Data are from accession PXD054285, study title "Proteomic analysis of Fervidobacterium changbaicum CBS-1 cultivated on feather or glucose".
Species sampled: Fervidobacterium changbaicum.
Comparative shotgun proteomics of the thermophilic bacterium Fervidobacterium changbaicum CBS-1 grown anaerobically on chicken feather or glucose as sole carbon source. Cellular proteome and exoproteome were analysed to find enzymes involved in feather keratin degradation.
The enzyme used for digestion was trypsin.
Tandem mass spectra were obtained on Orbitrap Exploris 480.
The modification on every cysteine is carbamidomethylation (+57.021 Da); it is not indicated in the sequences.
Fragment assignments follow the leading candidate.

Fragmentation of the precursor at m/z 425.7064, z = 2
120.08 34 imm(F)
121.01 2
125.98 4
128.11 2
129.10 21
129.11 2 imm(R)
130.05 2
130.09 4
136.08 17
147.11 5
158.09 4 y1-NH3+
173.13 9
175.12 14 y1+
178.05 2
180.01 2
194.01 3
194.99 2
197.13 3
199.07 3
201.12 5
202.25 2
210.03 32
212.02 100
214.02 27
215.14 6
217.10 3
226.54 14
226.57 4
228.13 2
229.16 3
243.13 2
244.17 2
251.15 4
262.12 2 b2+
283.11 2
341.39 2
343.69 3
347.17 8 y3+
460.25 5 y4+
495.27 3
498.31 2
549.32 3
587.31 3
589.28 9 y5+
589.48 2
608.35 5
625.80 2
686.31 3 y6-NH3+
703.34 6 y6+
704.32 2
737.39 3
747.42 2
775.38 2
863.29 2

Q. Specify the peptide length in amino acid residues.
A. It contains 7 residues.

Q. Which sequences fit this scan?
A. {"FNELGDR": "firm"}

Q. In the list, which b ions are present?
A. b2.

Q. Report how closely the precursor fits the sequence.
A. By calculation the m/z is 425.7063, which means an error of +0.2 ppm.

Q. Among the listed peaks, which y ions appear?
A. y1, y3, y4, y5 and y6.

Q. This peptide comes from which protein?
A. Beta-glucosidase (CBS1_08175, A0ABX5QTI7), residues 151 to 157.